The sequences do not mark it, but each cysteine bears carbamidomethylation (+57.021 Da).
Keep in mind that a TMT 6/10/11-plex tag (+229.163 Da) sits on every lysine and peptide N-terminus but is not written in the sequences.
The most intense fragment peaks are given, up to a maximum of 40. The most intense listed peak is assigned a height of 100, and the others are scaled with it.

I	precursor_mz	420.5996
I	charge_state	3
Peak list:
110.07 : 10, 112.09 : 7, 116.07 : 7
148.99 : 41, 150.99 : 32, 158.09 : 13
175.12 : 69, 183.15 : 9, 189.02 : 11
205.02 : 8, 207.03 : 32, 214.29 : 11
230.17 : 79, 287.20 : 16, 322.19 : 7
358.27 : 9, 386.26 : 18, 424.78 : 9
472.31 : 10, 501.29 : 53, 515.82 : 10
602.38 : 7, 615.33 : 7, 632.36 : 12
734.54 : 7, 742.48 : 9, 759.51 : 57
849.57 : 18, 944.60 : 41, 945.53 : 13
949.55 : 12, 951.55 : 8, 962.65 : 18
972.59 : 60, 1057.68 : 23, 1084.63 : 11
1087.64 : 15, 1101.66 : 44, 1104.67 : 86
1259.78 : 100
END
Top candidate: GVDNKIR
Chance of being right: 99%
PTMs: only the fixed ones | Molecular formula: C49[13C]8H100N14[15N]2O15 | Precursor error: +0.5 ppm | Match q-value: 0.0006 | Measured neutral mass: 1258.777 Da
Peak annotations:
- 112.09: Imm-R-NH3
- 158.09: y1-NH3
- 175.12: y1
- 230.17: whole tag
- 287.20: b1
- 358.27: a2
- 386.26: b2
- 501.29: b3
- 615.33: b4
- 742.48: y4-NH3
- 759.51: y4
- 944.60: a5
- 972.59: b5
- 1259.78: precursor

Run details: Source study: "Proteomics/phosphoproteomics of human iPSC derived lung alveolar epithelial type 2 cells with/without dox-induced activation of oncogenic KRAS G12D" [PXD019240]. The sample comes from Homo sapiens. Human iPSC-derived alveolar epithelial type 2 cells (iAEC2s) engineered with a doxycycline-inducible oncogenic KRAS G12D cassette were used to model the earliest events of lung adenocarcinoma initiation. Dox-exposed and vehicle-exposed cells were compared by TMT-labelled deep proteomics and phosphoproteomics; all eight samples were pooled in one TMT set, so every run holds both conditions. Sample conditions: strain: iPSC line with NKX2-1 GFP and SFTPC tdTomato reporters; material: iPSC-derived alveolar epithelial type 2 cells; genotype: doxycycline-inducible KRAS G12D in AAVS1; extract: whole proteome; tmt mix: doxycycline vs vehicle. For digestion, trypsin was used. Instrument for these spectra: Q Exactive HF-X. These are deconvoluted peaks, so an ion of higher charge, the precursor included, can appear at its 1+ m/z.